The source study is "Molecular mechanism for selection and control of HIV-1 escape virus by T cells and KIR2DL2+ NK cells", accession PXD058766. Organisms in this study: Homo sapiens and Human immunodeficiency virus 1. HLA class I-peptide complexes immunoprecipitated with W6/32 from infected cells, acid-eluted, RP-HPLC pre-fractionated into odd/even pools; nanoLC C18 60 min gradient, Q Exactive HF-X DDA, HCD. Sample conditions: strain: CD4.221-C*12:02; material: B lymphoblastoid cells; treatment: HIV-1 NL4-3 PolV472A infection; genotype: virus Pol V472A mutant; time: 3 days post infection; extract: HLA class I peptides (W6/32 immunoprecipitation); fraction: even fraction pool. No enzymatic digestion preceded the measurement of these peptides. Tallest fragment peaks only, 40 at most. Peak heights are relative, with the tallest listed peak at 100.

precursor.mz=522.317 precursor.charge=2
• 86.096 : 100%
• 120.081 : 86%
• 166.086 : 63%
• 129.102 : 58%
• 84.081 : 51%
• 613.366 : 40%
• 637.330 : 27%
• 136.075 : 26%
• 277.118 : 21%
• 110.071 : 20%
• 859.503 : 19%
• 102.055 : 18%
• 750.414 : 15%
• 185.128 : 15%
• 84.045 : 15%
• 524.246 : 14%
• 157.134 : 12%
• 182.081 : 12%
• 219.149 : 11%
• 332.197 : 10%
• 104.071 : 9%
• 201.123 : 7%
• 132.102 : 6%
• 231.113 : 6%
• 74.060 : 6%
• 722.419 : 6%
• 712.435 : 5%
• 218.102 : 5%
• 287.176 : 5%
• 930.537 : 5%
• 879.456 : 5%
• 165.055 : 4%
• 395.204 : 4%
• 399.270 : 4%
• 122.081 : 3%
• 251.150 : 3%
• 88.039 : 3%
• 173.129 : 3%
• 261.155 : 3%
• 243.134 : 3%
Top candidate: LAFVPREVL [firm, 99%]
PTMs: none; Chemical formula: C50H82N12O12; Theoretical neutral mass: 1042.6175 Da; Matched intensity: 45%; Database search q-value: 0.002; Protein match: E3 ubiquitin-protein ligase HECTD3 (HECTD3, Q5T447); Taxon: Homo sapiens; Order not fixed by the main ion series: P5-V8
What each peak is: 84.045 [immonium E-H2O], 86.096 [immonium L/I], 102.055 [immonium E], 120.081 [immonium F], 132.102 [y1], 157.134 [a2], 185.128 [b2], 332.197 [b3], 613.366 [y5], 712.435 [y6], 859.503 [y7], 930.537 [y8]